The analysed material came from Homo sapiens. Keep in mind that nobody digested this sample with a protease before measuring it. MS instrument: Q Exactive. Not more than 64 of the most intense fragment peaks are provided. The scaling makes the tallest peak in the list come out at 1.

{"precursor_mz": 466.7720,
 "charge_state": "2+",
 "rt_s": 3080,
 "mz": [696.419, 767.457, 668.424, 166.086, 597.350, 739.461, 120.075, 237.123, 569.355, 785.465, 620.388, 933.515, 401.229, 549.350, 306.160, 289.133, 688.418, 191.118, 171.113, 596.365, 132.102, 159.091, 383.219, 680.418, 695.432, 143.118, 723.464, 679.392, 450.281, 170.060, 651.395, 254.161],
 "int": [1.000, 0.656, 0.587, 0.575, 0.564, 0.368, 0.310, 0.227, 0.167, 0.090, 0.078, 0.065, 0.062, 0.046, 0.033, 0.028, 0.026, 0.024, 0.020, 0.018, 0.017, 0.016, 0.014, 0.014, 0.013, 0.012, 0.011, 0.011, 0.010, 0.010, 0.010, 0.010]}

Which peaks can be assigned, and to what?
143.118 → int VA-CO
166.086 → y1
171.113 → int VA
237.123 → y2
254.161 → int PR
383.219 → b3-H2O
401.229 → b3
450.281 → int PRPV
549.350 → int PRPVV
569.355 → a5
597.350 → b5
620.388 → int PRPVVA
668.424 → a6
679.392 → b6-NH3
688.418 → y6
696.419 → b6
739.461 → a7
767.457 → b7
785.465 → y7

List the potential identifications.
FPRPVVAF, near certain, 99%

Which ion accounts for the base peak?
m/z: 696.419 | Ion: b6 | Description: the first 6 residues (FPRPVV), charge 1+

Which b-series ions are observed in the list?
b3, b5, b6 and b7.

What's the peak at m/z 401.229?
mz=401.229; ion=b3; description=the first 3 residues (FPR), charge 1+